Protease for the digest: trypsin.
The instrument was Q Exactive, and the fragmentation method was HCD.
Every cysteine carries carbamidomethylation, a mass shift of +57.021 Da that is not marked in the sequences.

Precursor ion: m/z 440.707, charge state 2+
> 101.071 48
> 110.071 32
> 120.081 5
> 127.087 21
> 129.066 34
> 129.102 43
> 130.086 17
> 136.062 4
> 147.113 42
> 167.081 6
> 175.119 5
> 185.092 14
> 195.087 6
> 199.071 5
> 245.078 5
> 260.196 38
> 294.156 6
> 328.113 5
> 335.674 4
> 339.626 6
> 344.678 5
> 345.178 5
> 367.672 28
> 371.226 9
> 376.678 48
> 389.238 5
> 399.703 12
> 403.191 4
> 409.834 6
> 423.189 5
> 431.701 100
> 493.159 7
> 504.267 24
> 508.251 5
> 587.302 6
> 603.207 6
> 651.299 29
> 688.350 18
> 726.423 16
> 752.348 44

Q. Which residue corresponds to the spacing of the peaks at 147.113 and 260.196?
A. Gap of 113.083 observed, consistent with residue mass 113.084 for leucine or isoleucine (L/I).

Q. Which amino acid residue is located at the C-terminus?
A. Lysine, written K.

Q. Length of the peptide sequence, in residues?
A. The peptide is 8 residues long.

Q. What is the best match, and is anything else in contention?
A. GATM[Oxidation]DEIK (confidence 0.99)

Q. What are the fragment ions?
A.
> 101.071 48 a2
> 110.071 32 ?
> 120.081 5 ?
> 127.087 21 ?
> 129.066 34 b2
> 129.102 43 y1-H2O
> 130.086 17 y1-NH3
> 136.062 4 ?
> 147.113 42 y1
> 167.081 6 ?
> 175.119 5 ?
> 185.092 14 ?
> 195.087 6 ?
> 199.071 5 ?
> 245.078 5 int(DE)
> 260.196 38 y2
> 294.156 6 ?
> 328.113 5 ?
> 335.674 4 ?
> 339.626 6 ?
> 344.678 5 y6-CH4SO²⁺
> 345.178 5 ?
> 367.672 28 y6-H2O²⁺
> 371.226 9 y3-H2O
> 376.678 48 y6²⁺
> 389.238 5 y3
> 399.703 12 ?
> 403.191 4 y7-H2O²⁺
> 409.834 6 ?
> 423.189 5 ?
> 431.701 100 precursor-H2O²⁺
> 493.159 7 int(TM[Oxidation]DE)
> 504.267 24 y4
> 508.251 5 ?
> 587.302 6 y5-CH4SO
> 603.207 6 b6-H2O
> 651.299 29 y5
> 688.350 18 y6-CH4SO
> 726.423 16 ?
> 752.348 44 y6

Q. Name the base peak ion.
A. The peak at m/z 431.701 is assigned to precursor-H2O²⁺, which represents the whole peptide after loss of water.

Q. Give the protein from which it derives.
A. Glyceraldehyde-3-phosphate dehydrogenase (G3PD, P48812), residues 257 to 264; it is shared, with other genes numbering 2.